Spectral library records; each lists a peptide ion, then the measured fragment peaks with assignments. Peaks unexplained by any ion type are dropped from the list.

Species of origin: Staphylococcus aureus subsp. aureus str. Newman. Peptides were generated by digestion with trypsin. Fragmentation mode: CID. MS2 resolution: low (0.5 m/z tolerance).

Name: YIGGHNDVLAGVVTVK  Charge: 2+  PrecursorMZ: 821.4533
683.55|100% (y14^2)
812.53|89% (precursor-H2O^2)
1114.72|50% (y11)
786.54|47% (y8)
626.46|33% (y12^2)
1040.54|32% (b10)
673.59|31% (y7)
1196.73|26% (b12)
885.69|24% (y9)
969.51|24% (b9)
1295.74|22% (b13)
1000.73|22% (y10)
1097.66|21% (b11 or y11-NH3)
856.41|20% (b8)
757.39|19% (b7)
602.44|17% (y6)
1365.94|17% (y14)
446.33|17% (y4)
528.36|15% (b5)
1115.75|11% (y11+i)
347.27|11% (y3)
642.23|9% (b6)
699.12|9% (b14^2)
1495.90|9% (b15)
654.85|8% (y13^2)
1396.82|8% (b14)
1251.79|8% (y12)
500.27|7% (a5)
1296.89|7% (b13+i)
545.48|7% (y5)
1001.85|7% (y10+i)
1041.58|6% (b10+i)
598.80|6% (b12^2)
How sure: near certain

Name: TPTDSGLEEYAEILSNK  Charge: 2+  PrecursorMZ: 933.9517
1195.75|100% (y10)
1066.64|85% (y9)
925.18|64% (precursor-H2O^2)
883.78|51% (y16^2)
1452.79|47% (y13)
1196.75|44% (y10+i)
1365.87|43% (y12)
461.34|41% (y4)
1366.92|40% (y12+i)
1293.77|37% (b12)
1067.67|37% (y9+i)
774.58|36% (y7)
826.12|34% (y15-H2O^2)
1453.75|34% (y13+i)
703.56|33% (y6)
1406.78|33% (b13)
574.39|30% (y5)
1519.92|30% (b14)
1567.92|29% (y14)
801.40|28% (b8)
1308.67|27% (y11)
783.50|20% (b8-H2O)
1407.86|19% (b13+i)
672.47|18% (b7)
1568.78|17% (y14+i)
1388.66|16% (b13-H2O)
654.44|16% (b7-H2O)
348.18|15% (y3)
1668.91|15% (y15)
919.77|15% (y8-H2O)
1146.63|15% (b11-H2O)
912.62|14% (b9-H2O)
1501.77|14% (b14-H2O)
1275.73|14% (b12-H2O)
1669.92|13% (y15+i)
How sure: near certain

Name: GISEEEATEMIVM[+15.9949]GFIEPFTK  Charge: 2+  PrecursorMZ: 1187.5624
492.34|100% (y4)
1883.16|98% (b17)
938.75|88% (y8)
1085.75|79% (y9)
1753.97|65% (b16)
1884.01|59% (b17+i)
1428.96|54% (y12)
1298.04|46% (y11)
1641.00|45% (b15)
1755.02|36% (b16+i)
1865.03|34% (b17-H2O)
1086.87|32% (y9+i)
1289.97|31% (b12)
1658.98|30% (y14)
1429.95|28% (y12+i)
621.56|27% (y5)
1077.61|27% (b10)
1436.92|27% (b13)
1166.73|26% (y10-H2O)
928.67|25% (b9-H2O)
1660.11|24% (y14+i)
1736.15|24% (b16-H2O)
1271.79|22% (b12-H2O)
734.55|21% (y6)
939.73|21% (y8+i)
1299.02|20% (y11+i)
1172.74|20% (b11-H2O)
1418.98|18% (b13-H2O)
603.48|17% (y5-H2O)
1642.07|17% (b15+i)
1078.55|15% (b10+i)
1558.12|15% (y13)
493.42|14% (y4+i)
799.55|14% (b8-H2O)
946.61|14% (b9)
1437.95|13% (b13+i)
1730.03|13% (y15)
817.67|12% (b8)
881.64|12% (y7)
1290.87|11% (b12+i)
1280.90|10% (y11-NH3)
1712.14|10% (y15-H2O)
1858.97|10% (y16)
How sure: near certain